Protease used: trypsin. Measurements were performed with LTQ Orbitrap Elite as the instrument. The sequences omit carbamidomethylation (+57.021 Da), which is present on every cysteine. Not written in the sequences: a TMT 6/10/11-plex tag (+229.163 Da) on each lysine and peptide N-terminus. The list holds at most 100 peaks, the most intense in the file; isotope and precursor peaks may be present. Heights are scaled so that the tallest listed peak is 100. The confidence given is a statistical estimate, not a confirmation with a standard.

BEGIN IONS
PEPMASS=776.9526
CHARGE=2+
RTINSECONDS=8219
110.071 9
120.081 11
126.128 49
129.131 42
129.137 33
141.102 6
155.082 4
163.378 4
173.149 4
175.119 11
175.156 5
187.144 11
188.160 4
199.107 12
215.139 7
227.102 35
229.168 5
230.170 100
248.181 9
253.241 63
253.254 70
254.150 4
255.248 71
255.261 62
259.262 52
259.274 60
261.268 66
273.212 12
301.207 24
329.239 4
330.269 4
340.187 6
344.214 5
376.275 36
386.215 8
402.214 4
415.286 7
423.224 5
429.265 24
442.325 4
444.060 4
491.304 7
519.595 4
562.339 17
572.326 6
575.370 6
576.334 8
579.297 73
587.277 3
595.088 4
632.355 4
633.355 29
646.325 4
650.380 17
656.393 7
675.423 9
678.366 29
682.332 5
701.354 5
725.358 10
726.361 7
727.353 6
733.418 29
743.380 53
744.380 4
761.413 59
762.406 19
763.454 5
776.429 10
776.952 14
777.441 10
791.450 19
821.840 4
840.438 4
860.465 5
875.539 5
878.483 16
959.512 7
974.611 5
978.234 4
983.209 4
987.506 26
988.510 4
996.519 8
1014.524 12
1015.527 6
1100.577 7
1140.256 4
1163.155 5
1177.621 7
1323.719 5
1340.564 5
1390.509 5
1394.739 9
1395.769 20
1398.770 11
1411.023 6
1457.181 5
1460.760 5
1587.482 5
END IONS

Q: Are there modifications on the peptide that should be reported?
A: None to report.

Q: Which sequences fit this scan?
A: AYDVLSIADK (prob. 99%)

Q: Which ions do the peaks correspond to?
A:
  126.13 reporter ion
  129.13 reporter ion
  129.14 reporter ion
  230.17 cleaved tag
  273.21 a1+
  301.21 b1+
  376.28 y1+
  429.27 y6-H2O++
  491.30 y2+
  562.34 y3+
  579.30 b3+
  675.42 y4+
  678.37 b4+
  763.45 a5+
  776.95 parent++
  791.45 b5+
  860.47 b6-H2O+
  875.54 y6+
  878.48 b6+
  974.61 y7+
  1177.62 b9+

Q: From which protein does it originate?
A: J domain-containing protein (MGAL_10B078013, A0A8B6BI81), residues 99 to 108; it is shared, with other genes numbering 1.

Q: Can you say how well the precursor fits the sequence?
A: Theoretical m/z 776.9530; mass error -0.5 ppm.